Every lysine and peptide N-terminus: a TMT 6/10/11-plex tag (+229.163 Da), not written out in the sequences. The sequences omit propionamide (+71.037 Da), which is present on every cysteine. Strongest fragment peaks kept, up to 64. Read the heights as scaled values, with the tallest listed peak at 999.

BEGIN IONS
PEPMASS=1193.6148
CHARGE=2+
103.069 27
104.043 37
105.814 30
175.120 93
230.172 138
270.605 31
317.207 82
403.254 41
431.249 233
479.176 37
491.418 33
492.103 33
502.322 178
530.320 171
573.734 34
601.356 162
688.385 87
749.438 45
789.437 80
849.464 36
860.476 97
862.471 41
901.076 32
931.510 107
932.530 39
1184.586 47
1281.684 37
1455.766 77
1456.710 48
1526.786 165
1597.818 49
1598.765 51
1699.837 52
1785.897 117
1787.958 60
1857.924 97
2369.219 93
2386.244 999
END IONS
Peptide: SNVASTAACSSASSLGLGLAYR (0.99)
Mods: only the fixed ones
Chemical formula: C97[13C]4H169N28[15N]O35S
Theoretical neutral mass: 2385.2161 Da
Matched intensity: 79%
Cleavages seen: 11 of 21
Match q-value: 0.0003
Taxon: Mus musculus
Order not fixed by the main ion series: S10-L15, G16-Y21
Fragment annotation:
y1 175.12
intact tag 230.17
b1 317.21
a2 403.25
b2 431.25
a3 502.32
b3 530.32
b4 601.36
b5 688.39
y7 749.44
b6 789.44
b7 860.48
b8 931.51
y9-17 932.53
y13 1281.68
y14 1455.77
y15 1526.79
y16 1597.82
y18 1785.90
p 2386.24

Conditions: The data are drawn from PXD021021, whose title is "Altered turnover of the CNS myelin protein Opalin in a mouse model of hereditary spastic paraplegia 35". organism=Mus musculus. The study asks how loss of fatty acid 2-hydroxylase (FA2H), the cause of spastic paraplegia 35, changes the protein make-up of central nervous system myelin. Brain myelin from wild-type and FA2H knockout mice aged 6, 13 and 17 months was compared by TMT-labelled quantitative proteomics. Sample conditions: material: brain myelin; mixed conditions: wild type and FA2H knockout at 6, 13 and 17 months. The protein sample was treated with trypsin for digestion. The instrument used was LTQ Orbitrap Velos. Processing: isotope clusters collapsed and converted to charge 1; other peaks left as measured.